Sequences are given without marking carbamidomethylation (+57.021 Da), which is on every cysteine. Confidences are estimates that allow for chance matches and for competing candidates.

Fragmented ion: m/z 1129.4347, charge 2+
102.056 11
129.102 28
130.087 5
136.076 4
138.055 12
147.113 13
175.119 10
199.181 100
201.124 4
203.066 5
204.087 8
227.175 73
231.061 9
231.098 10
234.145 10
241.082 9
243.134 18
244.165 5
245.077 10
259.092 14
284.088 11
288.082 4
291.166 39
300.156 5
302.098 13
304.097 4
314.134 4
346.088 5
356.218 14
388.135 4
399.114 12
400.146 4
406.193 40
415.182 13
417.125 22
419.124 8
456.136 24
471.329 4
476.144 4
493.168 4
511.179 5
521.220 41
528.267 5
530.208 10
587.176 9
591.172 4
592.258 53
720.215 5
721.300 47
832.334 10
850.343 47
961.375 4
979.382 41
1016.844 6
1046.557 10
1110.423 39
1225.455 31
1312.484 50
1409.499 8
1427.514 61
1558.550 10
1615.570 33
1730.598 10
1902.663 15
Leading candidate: ILEGDN[Deamidated]GMDSDMEEEADDGSK [near certain, 99%]
Mods: deamidation on N6 | Calculated mass: 2256.8522 Da | Precursor mass error: +1.2 ppm | Bond coverage: 18 of 20 | From protein: Caspase activity and apoptosis inhibitor 1 (CAAP1, Q9H8G2) | Residues: 194-214 | Organism: Homo sapiens | Order taken from the database: G4-D5
Annotation: [(102.056, "imm E"), (129.102, "y1-H2O"), (130.087, "y1-NH3"), (147.113, "y1"), (199.181, "a2"), (203.066, "internal DS"), (227.175, "b2"), (231.061, "internal DN[Deamidated]"), (231.098, "internal EE-CO"), (234.145, "y2"), (241.082, "internal EE-H2O"), (243.134, "internal LE"), (259.092, "internal EE"), (284.088, "internal EGD-H2O"), (288.082, "internal GDN[Deamidated]"), (291.166, "y3"), (300.156, "internal LEG"), (302.098, "internal EGD"), (304.097, "internal N[Deamidated]GM"), (356.218, "b3"), (388.135, "internal EEE"), (406.193, "y4"), (415.182, "internal LEGD"), (417.125, "internal EGDN[Deamidated]"), (419.124, "internal DN[Deamidated]GM"), (521.220, "y5"), (528.267, "b5"), (592.258, "y6"), (721.300, "y7"), (832.334, "y8-H2O"), (850.343, "y8"), (961.375, "y9-H2O"), (979.382, "y9"), (1110.423, "y10"), (1225.455, "y11"), (1312.484, "y12"), (1409.499, "y13-H2O"), (1427.514, "y13"), (1558.550, "y14"), (1615.570, "y15"), (1730.598, "y16"), (1902.663, "y18")]

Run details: Taxonomy: Homo sapiens. Experimental condition: material: bladder tissue; method: LC-MS/MS, Q Exactive HF. The enzyme used for digestion was trypsin. The experiment used HCD for fragmentation.